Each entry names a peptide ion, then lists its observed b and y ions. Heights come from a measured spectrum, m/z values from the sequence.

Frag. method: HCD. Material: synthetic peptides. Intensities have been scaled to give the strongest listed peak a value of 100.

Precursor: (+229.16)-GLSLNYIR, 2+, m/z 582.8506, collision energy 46
175.119	96.0 y1
287.192	30.0 b1
288.203	12.0 y2
400.276	34.0 b2
451.266	9.0 y3
487.308	100.0 b3
565.309	6.0 y4
600.392	56.0 b4
678.393	6.0 y5
714.435	93.0 b5
765.425	8.0 y6
877.498	6.0 b6
878.509	5.0 y7

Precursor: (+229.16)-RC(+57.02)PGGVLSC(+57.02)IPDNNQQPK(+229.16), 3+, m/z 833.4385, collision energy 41
237.168	3.0 y2^2
376.276	22.0 y1
379.202	6.0 b5^2
386.271	7.0 b1
428.737	12.0 b6^2
473.328	100.0 y2
485.279	14.0 b7^2
528.795	15.0 b8^2
546.302	1.0 b2
601.387	6.0 y3
608.810	18.0 b9^2
665.352	2.0 b10^2
729.446	2.0 y4
757.398	3.0 b5
771.392	3.0 b12^2
843.489	2.0 y5
856.466	6.0 b6
957.531	2.0 y6
969.550	2.0 b7
1056.582	4.0 b8
1072.558	1.0 y7
1169.611	4.0 y8
1216.613	3.0 b9
1329.697	1.0 b10

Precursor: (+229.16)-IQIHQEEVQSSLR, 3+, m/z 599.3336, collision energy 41
175.119	70.0 y1
288.203	7.0 y2
343.254	26.0 b1
345.201	1.0 y6^2
361.232	13.0 b4^2
375.235	4.0 y3
425.261	13.0 b5^2
462.267	13.0 y4
471.313	100.0 b2
489.782	11.0 b6^2
538.273	6.0 y9^2
554.303	9.0 b7^2
584.397	54.0 b3
590.326	12.0 y5
606.802	2.0 y10^2
689.394	17.0 y6
818.437	17.0 y7
947.479	18.0 y8
1075.538	12.0 y9
1107.600	2.0 b7
1212.597	4.0 y10

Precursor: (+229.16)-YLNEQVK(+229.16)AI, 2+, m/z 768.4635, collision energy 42
393.234	100.0 b1
506.318	34.0 b2
560.397	37.0 y3
620.361	27.0 b3
659.465	14.0 y4
667.398	11.0 b7^2
702.916	2.0 b8^2
749.403	30.0 b4
787.524	9.0 y5
877.462	37.0 b5
916.567	4.0 y6
976.530	14.0 b6
1030.609	7.0 y7
1143.693	5.0 y8

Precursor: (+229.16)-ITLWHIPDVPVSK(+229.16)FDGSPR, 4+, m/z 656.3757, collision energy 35
175.119	6.0 y1
272.172	2.0 y2
343.254	5.0 b1
416.225	30.0 y4
440.766	48.0 b5^2
444.302	5.0 b2
497.308	5.0 b6^2
531.252	2.0 y5
557.386	27.0 b3
561.809	4.0 y8^2
603.348	2.0 b8^2
611.343	3.0 y9^2
659.869	43.0 y10^2
678.321	2.0 y6
701.408	2.0 b10^2
709.404	42.0 y11^2
743.465	56.0 b4
766.917	7.0 y12^2
815.444	100.0 y13^2
871.986	5.0 y14^2
880.524	16.0 b5
993.608	3.0 b6
1035.578	1.0 y7
1122.610	3.0 y8
1221.679	2.0 y9
1318.732	8.0 y10

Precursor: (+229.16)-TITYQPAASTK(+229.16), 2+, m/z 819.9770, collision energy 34
331.218	47.0 b1
376.276	26.0 y1
402.245	2.0 y6^2
444.302	41.0 b2
477.323	14.0 y2
545.350	36.0 b3
564.355	24.0 y3
635.393	14.0 y4
706.430	6.0 y5
708.413	26.0 b4
803.482	100.0 y6
836.472	54.0 b5
931.541	11.0 y7
933.524	2.0 b6
1004.561	4.0 b7
1075.599	4.0 b8
1094.604	8.0 y8
1162.631	2.0 b9
1195.652	11.0 y9
1308.736	4.0 y10

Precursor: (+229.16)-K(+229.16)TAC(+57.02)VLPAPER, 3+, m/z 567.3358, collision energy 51
175.119	100.0 y1
294.218	11.0 b1^2
304.162	3.0 y2
344.742	24.0 b2^2
380.260	43.0 b3^2
401.214	30.0 y3
460.275	92.0 b4^2
472.251	14.0 y4
509.810	21.0 b5^2
566.352	6.0 b6^2
569.304	45.0 y5
587.428	14.0 b1
682.388	10.0 y6
688.476	8.0 b2
759.513	10.0 b3
781.457	5.0 y7
919.544	11.0 b4
941.487	4.0 y8
1012.524	4.0 y9
1018.612	3.0 b5
1113.572	3.0 y10

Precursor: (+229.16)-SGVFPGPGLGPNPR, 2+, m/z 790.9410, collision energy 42
175.119	17.0 y1
272.172	33.0 y2
317.202	37.0 b1
374.224	100.0 b2
404.227	3.0 y8^2
473.292	98.0 b3
481.264	1.0 y10^2
483.267	13.0 y4
540.289	17.0 y5
620.361	60.0 b4
653.373	4.0 y6
710.394	5.0 y7
717.413	2.0 b5
774.435	21.0 b6
807.447	10.0 y8
864.469	11.0 y9
928.509	10.0 b8
961.521	40.0 y10
1041.593	3.0 b9
1098.615	1.0 b10
1108.590	11.0 y11
1207.658	2.0 y12
1264.680	4.0 y13